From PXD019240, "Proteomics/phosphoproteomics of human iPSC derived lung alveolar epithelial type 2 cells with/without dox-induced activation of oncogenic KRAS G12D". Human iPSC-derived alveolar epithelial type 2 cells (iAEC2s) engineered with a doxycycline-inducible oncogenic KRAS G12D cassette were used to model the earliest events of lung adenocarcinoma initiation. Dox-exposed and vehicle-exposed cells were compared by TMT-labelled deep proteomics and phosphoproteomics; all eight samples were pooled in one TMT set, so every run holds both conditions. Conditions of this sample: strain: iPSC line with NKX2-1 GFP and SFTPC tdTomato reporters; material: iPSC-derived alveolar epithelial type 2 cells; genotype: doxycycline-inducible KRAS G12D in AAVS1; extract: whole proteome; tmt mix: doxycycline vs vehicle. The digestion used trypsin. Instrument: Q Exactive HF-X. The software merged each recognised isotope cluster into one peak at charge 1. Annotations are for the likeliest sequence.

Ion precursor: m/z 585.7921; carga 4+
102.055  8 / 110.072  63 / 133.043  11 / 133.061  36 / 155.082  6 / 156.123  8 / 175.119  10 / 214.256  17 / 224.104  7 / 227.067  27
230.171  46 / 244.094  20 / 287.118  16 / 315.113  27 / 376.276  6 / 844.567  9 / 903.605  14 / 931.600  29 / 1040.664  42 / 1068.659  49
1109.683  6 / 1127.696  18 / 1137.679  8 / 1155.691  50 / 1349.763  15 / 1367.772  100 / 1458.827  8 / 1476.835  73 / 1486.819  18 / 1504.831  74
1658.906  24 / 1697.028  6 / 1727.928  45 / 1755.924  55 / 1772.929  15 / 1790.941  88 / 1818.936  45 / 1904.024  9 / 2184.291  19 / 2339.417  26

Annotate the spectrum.
- imm(E), 102.055
- imm(H), 110.072
- imm(C(cam)), 133.043
- y1, 133.061
- int(PG), 155.082
- whole tag, 230.171
- y2-H2O, 244.094
- int(PGC(+57.02)), 315.113
- b4, 844.567
- a5, 903.605
- b5, 931.600
- a6, 1040.664
- b6, 1068.659
- a7, 1127.696
- b7-H2O, 1137.679
- b7, 1155.691
- b9-H2O, 1349.763
- b9, 1367.772
- a10, 1476.835
- b10-H2O, 1486.819
- b10, 1504.831
- b12, 1658.906
- a13, 1790.941
- b13, 1818.936

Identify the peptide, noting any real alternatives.
(+229.16)-LK(+229.16)GSSHSPDHPGC(+57.02)LM(+15.99)EN
Estimated probability: 98%
Competing matches: none found

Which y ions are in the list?
y1.

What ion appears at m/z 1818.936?
The ion at m/z 1818.936 is b13, corresponding to the first 13 residues (LKGSSHSPDHPGC), charge 1+.

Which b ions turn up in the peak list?
b4, b5, b6, b7, b9, b10, b12 and b13.